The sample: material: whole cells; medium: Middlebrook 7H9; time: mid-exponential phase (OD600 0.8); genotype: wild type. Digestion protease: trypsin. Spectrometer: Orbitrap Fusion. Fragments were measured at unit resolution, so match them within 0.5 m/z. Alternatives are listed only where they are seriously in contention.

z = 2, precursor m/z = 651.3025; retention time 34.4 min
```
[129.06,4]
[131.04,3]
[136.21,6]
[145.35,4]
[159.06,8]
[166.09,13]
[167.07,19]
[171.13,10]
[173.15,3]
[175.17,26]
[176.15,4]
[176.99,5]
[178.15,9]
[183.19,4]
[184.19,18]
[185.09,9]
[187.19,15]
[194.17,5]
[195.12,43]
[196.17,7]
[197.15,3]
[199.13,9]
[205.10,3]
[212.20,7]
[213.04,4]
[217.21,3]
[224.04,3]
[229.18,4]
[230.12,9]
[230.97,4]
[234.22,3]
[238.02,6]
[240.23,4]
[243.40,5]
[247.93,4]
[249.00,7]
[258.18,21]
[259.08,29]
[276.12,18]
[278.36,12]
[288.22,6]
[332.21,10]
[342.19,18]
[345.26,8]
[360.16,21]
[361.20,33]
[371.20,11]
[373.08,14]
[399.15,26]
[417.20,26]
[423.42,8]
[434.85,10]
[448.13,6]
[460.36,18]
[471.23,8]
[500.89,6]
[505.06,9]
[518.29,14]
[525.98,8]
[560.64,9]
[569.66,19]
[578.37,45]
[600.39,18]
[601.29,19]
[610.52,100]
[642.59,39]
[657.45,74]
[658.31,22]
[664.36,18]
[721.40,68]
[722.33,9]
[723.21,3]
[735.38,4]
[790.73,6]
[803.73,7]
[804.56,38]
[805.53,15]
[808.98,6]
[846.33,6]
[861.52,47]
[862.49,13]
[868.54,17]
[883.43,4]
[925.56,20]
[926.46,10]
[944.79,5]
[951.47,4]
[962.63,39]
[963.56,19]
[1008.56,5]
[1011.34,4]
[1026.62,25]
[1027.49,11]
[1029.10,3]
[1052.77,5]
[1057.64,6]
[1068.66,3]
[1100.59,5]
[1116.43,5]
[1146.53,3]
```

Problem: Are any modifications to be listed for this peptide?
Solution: Yes (oxidation on M2 and oxidation on M8).

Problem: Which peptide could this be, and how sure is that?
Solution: QM[Oxidation]TGFGGM[Oxidation]VSVR (99%)

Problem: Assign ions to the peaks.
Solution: 721.40 [y7] | 578.37 [y11-H2O^2] | 642.59 [precursor-H2O^2] | 361.20 [y3] | 259.08 [b2-NH3] | 175.17 [y1] | 417.20 [b4-NH3] | 1026.62 [y10] | 360.16 [b3-NH3] | 258.18 [b2-H2O] | 925.56 [y9] | 460.36 [y4] | 276.12 [b2] | 664.36 [y6] | 868.54 [y8] | 1027.49 [y10 iso1] | 926.46 [y9 iso1] | 434.85 [y8^2] | 722.33 [y7 iso1] | 1008.56 [y10-H2O]

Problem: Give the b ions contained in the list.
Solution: b2.

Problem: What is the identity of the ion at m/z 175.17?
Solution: The annotation at m/z 175.17 is y1, which stands for the last residue (R), charge 1+.